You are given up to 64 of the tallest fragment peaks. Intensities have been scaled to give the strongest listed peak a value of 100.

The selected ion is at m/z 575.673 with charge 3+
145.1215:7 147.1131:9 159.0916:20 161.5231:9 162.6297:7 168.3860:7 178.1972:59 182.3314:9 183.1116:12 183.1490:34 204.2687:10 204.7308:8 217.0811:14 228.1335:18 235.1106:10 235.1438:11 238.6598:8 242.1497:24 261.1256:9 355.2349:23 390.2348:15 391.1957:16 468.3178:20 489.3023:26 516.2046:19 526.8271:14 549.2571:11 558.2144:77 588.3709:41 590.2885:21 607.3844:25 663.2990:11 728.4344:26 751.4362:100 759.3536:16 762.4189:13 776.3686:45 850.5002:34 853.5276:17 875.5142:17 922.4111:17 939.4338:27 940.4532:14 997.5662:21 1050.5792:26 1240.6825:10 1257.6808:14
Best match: IGALLPYFVYVVSGVK (0.99)
Mods: none
Elemental formula: C86H133N17O20
Intensity explained: 37%
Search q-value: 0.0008
Neutral mass: 1723.997 Da
Order not fixed by the main ion series: I1-A3, P6-Y7, S13-V15
What each peak is: [(147.1131, "y1"), (390.2348, "y4"), (489.3023, "y5"), (588.3709, "y6"), (751.4362, "y7"), (850.5002, "y8"), (997.5662, "y9"), (1257.6808, "y11"), (242.1497, "b3"), (355.2349, "b4"), (468.3178, "b5"), (728.4344, "b7"), (875.5142, "b8")]

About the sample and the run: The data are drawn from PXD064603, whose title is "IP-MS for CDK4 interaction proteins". Source organism: Homo sapiens. Conditions of this sample: strain: HEK-293T; material: cells; genotype: Flag empty vector; treatment: anti-Flag immunoprecipitation; time: 48 h after transfection; extract: Flag M2-agarose pull-down, SDS-PAGE. The digesting enzyme was trypsin. Acquisition: HCD on Orbitrap Fusion Lumos.